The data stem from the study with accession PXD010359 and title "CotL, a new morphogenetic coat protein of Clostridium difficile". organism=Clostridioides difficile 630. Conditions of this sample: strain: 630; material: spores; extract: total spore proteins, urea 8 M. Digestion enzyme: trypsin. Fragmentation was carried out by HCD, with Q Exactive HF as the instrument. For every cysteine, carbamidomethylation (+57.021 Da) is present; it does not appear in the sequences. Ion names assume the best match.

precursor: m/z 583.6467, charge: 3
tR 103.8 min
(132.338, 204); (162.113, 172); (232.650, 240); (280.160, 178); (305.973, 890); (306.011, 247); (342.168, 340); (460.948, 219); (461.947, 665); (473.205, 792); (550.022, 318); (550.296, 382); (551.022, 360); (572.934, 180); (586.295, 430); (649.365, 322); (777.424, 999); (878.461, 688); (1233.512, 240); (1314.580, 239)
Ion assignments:
550.296 → y4
649.365 → y5
777.424 → y7
878.461 → y8
342.168 → b3
473.205 → b4
586.295 → b5
Proposed sequence: [+26.0157]-VSEMLATLTGAVFVER, 0.40
Measured neutral mass: 1747.918 Da